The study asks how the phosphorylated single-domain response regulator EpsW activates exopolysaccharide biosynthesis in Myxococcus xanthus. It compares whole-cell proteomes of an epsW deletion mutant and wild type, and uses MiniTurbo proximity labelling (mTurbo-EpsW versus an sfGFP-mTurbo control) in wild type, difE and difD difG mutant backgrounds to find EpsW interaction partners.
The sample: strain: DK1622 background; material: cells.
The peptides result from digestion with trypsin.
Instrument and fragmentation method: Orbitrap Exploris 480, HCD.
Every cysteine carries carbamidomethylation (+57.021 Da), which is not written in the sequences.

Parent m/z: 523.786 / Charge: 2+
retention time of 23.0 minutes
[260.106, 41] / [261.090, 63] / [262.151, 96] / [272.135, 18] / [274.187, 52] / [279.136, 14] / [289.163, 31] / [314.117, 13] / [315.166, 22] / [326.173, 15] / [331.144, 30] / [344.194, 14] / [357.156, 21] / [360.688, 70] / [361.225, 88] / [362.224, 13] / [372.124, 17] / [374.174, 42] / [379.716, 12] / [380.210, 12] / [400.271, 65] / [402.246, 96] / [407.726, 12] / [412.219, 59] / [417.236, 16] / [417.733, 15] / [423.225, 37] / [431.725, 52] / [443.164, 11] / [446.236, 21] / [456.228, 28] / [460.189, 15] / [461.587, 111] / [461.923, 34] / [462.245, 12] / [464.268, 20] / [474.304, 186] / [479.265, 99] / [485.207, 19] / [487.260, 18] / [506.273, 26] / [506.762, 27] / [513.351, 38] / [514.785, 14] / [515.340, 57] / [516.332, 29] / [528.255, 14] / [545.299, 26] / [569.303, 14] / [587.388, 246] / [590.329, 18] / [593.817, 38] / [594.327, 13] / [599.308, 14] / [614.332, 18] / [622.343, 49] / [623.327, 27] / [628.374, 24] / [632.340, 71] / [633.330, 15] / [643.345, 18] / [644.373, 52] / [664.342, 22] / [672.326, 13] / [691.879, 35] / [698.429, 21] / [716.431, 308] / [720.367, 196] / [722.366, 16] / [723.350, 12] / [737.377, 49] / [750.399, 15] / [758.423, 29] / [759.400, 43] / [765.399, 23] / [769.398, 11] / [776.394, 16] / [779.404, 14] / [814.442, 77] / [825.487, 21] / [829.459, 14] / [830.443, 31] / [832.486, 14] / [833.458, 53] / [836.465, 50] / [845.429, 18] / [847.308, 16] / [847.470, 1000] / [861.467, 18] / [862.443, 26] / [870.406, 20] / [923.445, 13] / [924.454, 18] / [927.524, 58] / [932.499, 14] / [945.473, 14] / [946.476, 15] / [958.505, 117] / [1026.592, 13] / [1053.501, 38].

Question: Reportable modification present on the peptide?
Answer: Modifications to report: none.

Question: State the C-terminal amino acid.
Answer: Arginine, symbol R.

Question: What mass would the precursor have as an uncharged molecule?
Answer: Taking the proton mass 1.00728 off the m/z and then multiplying by 2 gives 1045.557 Da.

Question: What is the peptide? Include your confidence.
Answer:
1. AQMELLVSR: 99%

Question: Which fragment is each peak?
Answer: y2 = 262.151, y4 = 474.304, y5 = 587.388, y6 = 716.431, y7 = 847.470, b3 = 331.144, b4 = 460.189, y3-17 = 344.194, y7-18 = 829.459, y7-17 = 830.443, y8-17 = 958.505, y8-18^2 = 479.265, b3-17 = 314.117, b4-17 = 443.164, precursor-18^2 = 514.785, int QM = 260.106, int ME = 261.090, int MEL = 374.174, int MELL = 487.260
Probable co-eluting peptide: KGEPPLDADEILNR (3+, m/z 522.94): y2 = 289.163, b3 = 315.166, y3 = 402.246, b4 = 412.219, y5 = 644.373, y6 = 759.400, b9 = 923.445